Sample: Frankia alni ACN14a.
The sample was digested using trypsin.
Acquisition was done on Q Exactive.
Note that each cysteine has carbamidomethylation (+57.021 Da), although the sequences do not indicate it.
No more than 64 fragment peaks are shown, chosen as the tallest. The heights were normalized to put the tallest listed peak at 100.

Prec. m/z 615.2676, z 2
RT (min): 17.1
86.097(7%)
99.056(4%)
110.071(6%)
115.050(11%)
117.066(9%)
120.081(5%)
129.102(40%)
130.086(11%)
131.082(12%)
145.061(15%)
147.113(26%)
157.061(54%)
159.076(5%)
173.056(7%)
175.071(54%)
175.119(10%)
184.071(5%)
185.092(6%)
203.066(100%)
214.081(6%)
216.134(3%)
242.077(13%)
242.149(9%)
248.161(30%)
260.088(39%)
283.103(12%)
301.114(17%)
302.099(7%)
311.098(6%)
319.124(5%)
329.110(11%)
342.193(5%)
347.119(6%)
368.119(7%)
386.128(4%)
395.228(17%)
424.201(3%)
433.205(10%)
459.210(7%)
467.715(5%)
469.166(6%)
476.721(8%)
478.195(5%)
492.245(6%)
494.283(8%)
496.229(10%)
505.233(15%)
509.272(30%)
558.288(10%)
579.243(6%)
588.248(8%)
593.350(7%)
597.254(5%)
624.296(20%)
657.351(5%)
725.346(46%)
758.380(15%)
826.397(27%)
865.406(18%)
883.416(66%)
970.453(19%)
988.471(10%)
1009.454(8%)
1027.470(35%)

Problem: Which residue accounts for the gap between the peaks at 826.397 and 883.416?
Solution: Observed 57.019, residue mass 57.021, matched to glycine (G).

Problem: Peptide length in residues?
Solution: The peptide has 12 residues.

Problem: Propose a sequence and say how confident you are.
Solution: SDGSGTTDNFTK, almost certain, 99%

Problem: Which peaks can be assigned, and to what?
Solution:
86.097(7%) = n/a
99.056(4%) = n/a
110.071(6%) = n/a
115.050(11%) = n/a
117.066(9%) = int. GS-CO
120.081(5%) = immonium F
129.102(40%) = y1-H2O+
130.086(11%) = y1-NH3+
131.082(12%) = int. GT-CO
145.061(15%) = int. GS
147.113(26%) = y1+
157.061(54%) = n/a
159.076(5%) = int. GT
173.056(7%) = int. DG
175.071(54%) = a2+
175.119(10%) = n/a
184.071(5%) = n/a
185.092(6%) = n/a
203.066(100%) = b2+
214.081(6%) = n/a
216.134(3%) = n/a
242.077(13%) = b3-H2O+
242.149(9%) = n/a
248.161(30%) = y2+
260.088(39%) = b3+
283.103(12%) = n/a
301.114(17%) = n/a
302.099(7%) = n/a
311.098(6%) = n/a
319.124(5%) = a4+
329.110(11%) = b4-H2O+
342.193(5%) = n/a
347.119(6%) = b4+
368.119(7%) = n/a
386.128(4%) = b5-H2O+
395.228(17%) = y3+
424.201(3%) = n/a
433.205(10%) = y8-H2O++
459.210(7%) = n/a
467.715(5%) = n/a
469.166(6%) = n/a
476.721(8%) = y9-H2O++
478.195(5%) = int. TDNF
492.245(6%) = y4-NH3+
494.283(8%) = n/a
496.229(10%) = n/a
505.233(15%) = y10-H2O++
509.272(30%) = y4+
558.288(10%) = n/a
579.243(6%) = n/a
588.248(8%) = n/a
593.350(7%) = n/a
597.254(5%) = n/a
624.296(20%) = y5+
657.351(5%) = n/a
725.346(46%) = y6+
758.380(15%) = n/a
826.397(27%) = y7+
865.406(18%) = y8-H2O+
883.416(66%) = y8+
970.453(19%) = y9+
988.471(10%) = n/a
1009.454(8%) = y10-H2O+
1027.470(35%) = y10+